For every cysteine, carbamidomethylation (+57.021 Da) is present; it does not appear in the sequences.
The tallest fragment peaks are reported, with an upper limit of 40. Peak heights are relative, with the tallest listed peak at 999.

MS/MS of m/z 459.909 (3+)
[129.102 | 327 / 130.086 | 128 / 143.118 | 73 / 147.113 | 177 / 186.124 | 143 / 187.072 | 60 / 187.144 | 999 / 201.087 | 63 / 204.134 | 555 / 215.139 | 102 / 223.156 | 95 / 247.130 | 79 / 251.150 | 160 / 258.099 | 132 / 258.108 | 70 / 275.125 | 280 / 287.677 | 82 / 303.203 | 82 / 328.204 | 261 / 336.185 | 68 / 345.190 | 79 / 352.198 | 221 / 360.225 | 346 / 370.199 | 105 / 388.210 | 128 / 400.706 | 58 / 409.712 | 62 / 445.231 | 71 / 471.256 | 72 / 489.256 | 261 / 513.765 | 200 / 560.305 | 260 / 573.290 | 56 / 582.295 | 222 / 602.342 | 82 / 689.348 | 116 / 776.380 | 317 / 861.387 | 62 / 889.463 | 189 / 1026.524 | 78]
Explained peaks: 129.102 y1-H2O | 130.086 y1-NH3 | 147.113 y1 | 186.124 y2-H2O | 187.072 internal EG | 187.144 a2 | 201.087 internal EA | 204.134 y2 | 215.139 b2 | 223.156 internal LH-CO | 247.130 internal HH-CO | 251.150 internal LH | 258.108 internal AEG | 275.125 internal HH | 303.203 y3 | 336.185 b6-H2O(2+) | 345.190 b6(2+) | 352.198 b3 | 360.225 y4 | 388.210 internal LHH | 400.706 b7-H2O(2+) | 409.712 b7(2+) | 445.231 b8(2+) | 471.256 y5-H2O | 489.256 b4 | 513.765 y10(2+) | 560.305 y6 | 573.290 y11-H2O(2+) | 582.295 y11(2+) | 602.342 b5 | 689.348 y7 | 776.380 y8 | 1026.524 y10
Candidate sequences:
1) TLHHISEAEGVGK	99%
Molecular formula: C59H96N18O20
Bond coverage: 11 of 12
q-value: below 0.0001
Source protein: 4-hydroxy-3-methylbut-2-enyl diphosphate reductase (ispH, A0AA86AJV7)
Position in protein: 52-64
Organism: Sulfurospirillum multivorans
Residues whose order the peaks leave open: T1-L2

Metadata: Species in the dataset: Sulfurospirillum multivorans and Sulfurospirillum cavolei NBRC 109482. The sample: material: cells; extract: crude extract, short SDS gel cleanup. The protease used was trypsin. Mass spectrometer Orbitrap Fusion, fragmentation HCD.